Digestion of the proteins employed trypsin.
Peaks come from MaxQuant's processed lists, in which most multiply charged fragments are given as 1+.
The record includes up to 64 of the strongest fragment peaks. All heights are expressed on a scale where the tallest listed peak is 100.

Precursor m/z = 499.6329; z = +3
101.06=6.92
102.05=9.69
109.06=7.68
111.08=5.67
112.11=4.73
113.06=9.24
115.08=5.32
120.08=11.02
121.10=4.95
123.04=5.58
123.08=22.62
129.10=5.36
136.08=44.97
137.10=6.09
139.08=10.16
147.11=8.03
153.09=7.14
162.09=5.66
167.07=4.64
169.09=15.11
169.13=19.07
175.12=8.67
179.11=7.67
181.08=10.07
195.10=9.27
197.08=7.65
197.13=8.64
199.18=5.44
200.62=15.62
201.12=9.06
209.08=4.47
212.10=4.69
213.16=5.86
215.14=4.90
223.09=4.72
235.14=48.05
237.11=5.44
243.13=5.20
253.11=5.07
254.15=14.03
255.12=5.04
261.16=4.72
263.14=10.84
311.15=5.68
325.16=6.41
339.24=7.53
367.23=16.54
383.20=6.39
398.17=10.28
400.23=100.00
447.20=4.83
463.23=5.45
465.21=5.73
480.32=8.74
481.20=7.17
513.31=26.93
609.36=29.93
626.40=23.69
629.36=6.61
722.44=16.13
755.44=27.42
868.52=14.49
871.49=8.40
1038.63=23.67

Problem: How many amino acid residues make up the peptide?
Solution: 13 residues in total.

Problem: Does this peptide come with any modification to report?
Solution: The answer is no.

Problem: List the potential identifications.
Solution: YVPVGLLEIIPQR (99%)

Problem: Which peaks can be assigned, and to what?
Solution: 400.23 -> y3; 235.14 -> a2; 136.08 -> immonium Y; 609.36 -> int(PVGLLE); 755.44 -> y6; 513.31 -> y4; 626.40 -> y5; 1038.63 -> y9; 169.13 -> int(VP-CO); 367.23 -> int(PVGL); 200.62 -> y3++; 868.52 -> y7; 254.15 -> int(PVG); 263.14 -> b2; 102.05 -> immonium E; 480.32 -> int(PVGLL); 175.12 -> y1; 197.13 -> int(VP); 871.49 -> b8; 629.36 -> b6; 383.20 -> y3-NH3; 243.13 -> int(LE); 215.14 -> int(LE-CO)

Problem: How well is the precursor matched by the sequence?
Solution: Taking 499.6327 as the calculated m/z, the error equals +0.4 ppm.

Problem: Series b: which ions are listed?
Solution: b2, b6 and b8.

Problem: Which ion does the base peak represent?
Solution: The peak at m/z 400.23 belongs to y3, i.e. the last 3 residues (PQR), charge 1+.

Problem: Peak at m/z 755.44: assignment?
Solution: For m/z 755.44, the assignment is y6: the last 6 residues (EIIPQR), charge 1+.